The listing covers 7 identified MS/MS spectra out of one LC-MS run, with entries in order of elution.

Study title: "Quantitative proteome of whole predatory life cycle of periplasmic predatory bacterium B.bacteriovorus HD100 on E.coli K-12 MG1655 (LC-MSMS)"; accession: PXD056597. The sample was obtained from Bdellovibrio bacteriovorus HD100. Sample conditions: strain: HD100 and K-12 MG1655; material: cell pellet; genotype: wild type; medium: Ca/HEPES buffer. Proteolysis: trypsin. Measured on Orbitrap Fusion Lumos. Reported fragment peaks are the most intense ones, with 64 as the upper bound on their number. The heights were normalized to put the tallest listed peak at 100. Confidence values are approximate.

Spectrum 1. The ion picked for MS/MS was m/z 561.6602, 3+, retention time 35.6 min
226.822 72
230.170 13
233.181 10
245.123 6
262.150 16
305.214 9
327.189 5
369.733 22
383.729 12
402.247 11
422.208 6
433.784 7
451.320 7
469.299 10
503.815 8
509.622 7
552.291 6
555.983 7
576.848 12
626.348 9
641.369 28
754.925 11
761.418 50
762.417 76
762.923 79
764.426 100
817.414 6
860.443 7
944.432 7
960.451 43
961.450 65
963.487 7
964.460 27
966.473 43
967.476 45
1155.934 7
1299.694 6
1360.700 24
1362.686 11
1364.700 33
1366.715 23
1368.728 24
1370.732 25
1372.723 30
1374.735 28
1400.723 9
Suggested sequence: [+304.2071]-EK[+304.2071]ASQELNR (0.90)
Ions assigned: 305.214 intact tag | 402.247 y3 | 433.784 b2++ | 469.299 b3++ | 503.815 b4-H2O++ | 555.983 p-NH3+++ | 576.848 b5++ | 641.369 b6++ | 754.925 b8++ | 817.414 y7

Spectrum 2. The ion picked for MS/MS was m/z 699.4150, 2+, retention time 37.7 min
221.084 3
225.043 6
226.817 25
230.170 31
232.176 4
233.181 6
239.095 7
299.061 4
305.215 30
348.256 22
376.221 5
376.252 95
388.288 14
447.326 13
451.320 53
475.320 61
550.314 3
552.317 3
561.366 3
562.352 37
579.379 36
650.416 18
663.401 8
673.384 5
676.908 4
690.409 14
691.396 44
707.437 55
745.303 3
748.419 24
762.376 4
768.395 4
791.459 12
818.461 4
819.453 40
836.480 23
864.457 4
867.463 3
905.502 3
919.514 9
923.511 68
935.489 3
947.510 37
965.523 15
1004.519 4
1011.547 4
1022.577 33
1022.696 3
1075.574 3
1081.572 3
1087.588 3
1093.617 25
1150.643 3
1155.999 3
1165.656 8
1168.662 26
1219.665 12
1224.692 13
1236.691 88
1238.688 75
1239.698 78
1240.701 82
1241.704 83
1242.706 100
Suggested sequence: [+304.2071]-AVSEGAQK[+304.2071] (0.99)
Ions assigned: 305.215 intact tag | 348.256 a1 | 376.252 b1 | 447.326 a2 | 451.320 y1 | 475.320 b2 | 561.366 y2-H2O | 562.352 b3 | 579.379 y2 | 650.416 y3 | 663.401 a4 | 673.384 b4-H2O | 690.409 p-H2O++ | 691.396 b4 | 707.437 y4 | 748.419 b5 | 791.459 a6 | 819.453 b6 | 836.480 y5 | 905.502 y6-H2O | 919.514 a7 | 923.511 y6 | 947.510 b7 | 1022.577 y7

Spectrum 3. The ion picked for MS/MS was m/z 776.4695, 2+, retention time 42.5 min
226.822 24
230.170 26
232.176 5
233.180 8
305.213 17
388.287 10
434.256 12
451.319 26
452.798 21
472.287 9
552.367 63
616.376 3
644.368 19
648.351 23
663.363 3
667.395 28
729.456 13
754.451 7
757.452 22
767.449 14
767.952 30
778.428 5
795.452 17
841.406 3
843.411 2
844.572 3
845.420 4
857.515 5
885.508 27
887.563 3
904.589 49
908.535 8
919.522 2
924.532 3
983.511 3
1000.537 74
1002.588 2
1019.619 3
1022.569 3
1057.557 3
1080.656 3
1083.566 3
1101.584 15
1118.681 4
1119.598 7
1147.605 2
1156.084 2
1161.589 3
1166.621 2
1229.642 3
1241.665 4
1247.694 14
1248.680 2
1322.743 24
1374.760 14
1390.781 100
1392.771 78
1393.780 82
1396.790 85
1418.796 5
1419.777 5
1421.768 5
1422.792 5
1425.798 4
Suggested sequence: [+304.2071]-EVDK[+304.2071]PTVR (0.90)
Ions assigned: 305.213 intact tag | 434.256 b1 | 452.798 y5++ | 472.287 y4 | 648.351 b3 | 767.952 p-NH3++ | 887.563 y5-NH3 | 904.589 y5 | 1002.588 y6-NH3 | 1019.619 y6 | 1080.656 b4 | 1118.681 y7

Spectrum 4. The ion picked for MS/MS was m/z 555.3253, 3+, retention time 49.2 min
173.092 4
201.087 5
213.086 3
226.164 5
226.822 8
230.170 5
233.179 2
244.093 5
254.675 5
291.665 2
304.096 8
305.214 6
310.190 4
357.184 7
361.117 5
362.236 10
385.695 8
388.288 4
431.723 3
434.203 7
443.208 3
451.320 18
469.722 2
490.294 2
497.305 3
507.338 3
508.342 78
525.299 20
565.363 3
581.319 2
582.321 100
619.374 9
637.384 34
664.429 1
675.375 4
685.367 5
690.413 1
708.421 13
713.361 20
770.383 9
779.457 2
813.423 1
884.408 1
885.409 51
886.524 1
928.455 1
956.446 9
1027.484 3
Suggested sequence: [+304.2071]-GQANPDLVNK[+304.2071] (0.90)
Ions assigned: 226.164 y1++ | 305.214 intact tag | 362.236 b1 | 451.320 y1 | 490.294 b2 | 565.363 y2 | 664.429 y3 | 675.375 b4
Further peaks fit a co-eluting peptide: [+304.2071]-GYGMGDAAEGK[+304.2071] (3+, m/z 555.29): 508.342 y2 | 525.299 b2 | 582.321 b3 | 637.384 y3 | 708.421 y4 | 713.361 b4 | 770.383 b5 | 779.457 y5 | 885.409 b6 | 956.446 b7 | 1027.484 b8

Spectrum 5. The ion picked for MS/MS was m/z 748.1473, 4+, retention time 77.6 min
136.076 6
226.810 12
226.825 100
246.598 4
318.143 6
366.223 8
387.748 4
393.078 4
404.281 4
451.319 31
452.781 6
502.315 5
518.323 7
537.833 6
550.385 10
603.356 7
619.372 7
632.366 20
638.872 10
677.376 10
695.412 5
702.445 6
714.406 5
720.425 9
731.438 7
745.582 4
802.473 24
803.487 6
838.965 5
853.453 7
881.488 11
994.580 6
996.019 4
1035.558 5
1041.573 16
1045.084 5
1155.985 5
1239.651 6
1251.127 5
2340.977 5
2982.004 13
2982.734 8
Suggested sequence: [+304.2071]-VNNVAPGYIATEM[+15.9949]TDVLSEDVK[+304.2071] (0.90)
Ions assigned: 136.076 imm(Y) | 318.143 PGY internal | 404.281 b1 | 451.319 y1 | 518.323 b2 | 550.385 y2 | 632.366 b3 | 714.406 b4-NH3 | 731.438 b4 | 802.473 b5 | 881.488 y5 | 994.580 y6

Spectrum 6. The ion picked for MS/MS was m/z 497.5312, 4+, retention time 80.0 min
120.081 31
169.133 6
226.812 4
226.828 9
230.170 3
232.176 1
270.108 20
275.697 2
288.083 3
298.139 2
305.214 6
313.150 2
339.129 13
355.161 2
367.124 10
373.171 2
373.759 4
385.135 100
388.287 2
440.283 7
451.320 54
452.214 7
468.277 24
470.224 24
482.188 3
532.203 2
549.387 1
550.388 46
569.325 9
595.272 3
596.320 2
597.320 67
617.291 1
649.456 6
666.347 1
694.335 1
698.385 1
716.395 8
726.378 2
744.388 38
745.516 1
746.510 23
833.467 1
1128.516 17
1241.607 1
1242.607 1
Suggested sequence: [+304.2071]-YEFPGDDIPVVK[+304.2071] (0.99)
Ions assigned: 120.081 imm(F) | 270.108 PGD internal | 275.697 y2++ | 288.083 GDD internal | 305.214 intact tag | 373.759 y4++ | 385.135 PGDD internal | 440.283 a1 | 451.320 y1 | 468.277 b1 | 550.388 y2 | 569.325 a2 | 595.272 PGDDIP internal | 597.320 b2 | 649.456 y3 | 716.395 a3 | 726.378 b3-H2O | 744.388 b3 | 746.510 y4 | 1128.516 b7 | 1241.607 b8 | 1242.607 b8 isotope

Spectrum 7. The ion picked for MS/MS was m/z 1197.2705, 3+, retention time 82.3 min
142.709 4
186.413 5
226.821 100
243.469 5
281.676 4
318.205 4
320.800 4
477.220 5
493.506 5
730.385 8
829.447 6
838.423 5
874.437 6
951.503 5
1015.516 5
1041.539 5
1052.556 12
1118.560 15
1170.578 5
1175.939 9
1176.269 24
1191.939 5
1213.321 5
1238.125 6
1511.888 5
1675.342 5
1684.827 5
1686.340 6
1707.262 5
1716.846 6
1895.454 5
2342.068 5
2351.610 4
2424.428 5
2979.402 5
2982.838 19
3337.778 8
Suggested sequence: [+304.2071]-QFEEITPGM[+15.9949]EK[+304.2071]DDVLDLMGSPTQTQR (0.90)
Ions assigned: 730.385 y6 | 838.423 b4 | 874.437 y8 | 951.503 b5 | 1015.516 b12++ | 1052.556 b6 | 1118.560 y10 | 1175.939 p-CH4SO+++ | 1176.269 p-CH4SO+++ isotope